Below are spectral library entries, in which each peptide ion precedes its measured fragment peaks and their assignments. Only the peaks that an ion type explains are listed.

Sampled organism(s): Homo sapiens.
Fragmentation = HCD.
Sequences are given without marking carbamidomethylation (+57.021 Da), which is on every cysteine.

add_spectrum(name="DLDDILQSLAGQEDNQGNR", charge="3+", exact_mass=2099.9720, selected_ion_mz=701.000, mz_values=[129.07, 175.12, 186.09, 201.12, 229.12, 242.15, 289.16, 311.17, 329.18, 344.15, 346.18, 459.17, 474.24, 544.26, 554.24, 572.26, 588.29, 685.34, 703.31, 832.36, 1000.41, 1017.44, 1088.48], intensity_values=[7.4, 21.0, 8.2, 100.0, 32.2, 6.1, 6.1, 4.7, 5.5, 23.5, 20.6, 18.6, 10.3, 5.3, 5.8, 13.4, 29.1, 5.9, 28.1, 18.1, 6.0, 17.6, 10.1], assignment=["internal AG", "y1", "internal GQ", "a2", "b2", "internal LQ", "y2", "internal LQS-H2O", "internal LQS", "b3", "y3", "b4", "y4", "a5", "b5-H2O", "b5", "y5", "b6", "y6", "y7", "y9-NH3", "y9", "y10"])
Certainty: 99%

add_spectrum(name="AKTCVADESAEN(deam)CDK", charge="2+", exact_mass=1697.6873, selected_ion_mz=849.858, mz_values=[129.10, 147.11, 234.09, 262.09, 361.15, 422.17, 432.19, 537.20, 666.24, 737.27, 741.28, 750.28, 824.31, 953.35, 1068.38, 1139.41, 1238.48], intensity_values=[9.7, 8.0, 15.6, 100.0, 46.8, 11.9, 12.5, 18.9, 16.1, 16.9, 6.2, 42.6, 40.8, 17.9, 51.6, 94.8, 68.6], assignment=["y1-H2O", "y1", "internal TC-CO", "internal TC", "internal TCV", "y3", "internal TCVA", "y4", "y5", "y6", "y13-H2O^2", "y13^2", "y7", "y8", "y9", "y10", "y11"])
Certainty: 90%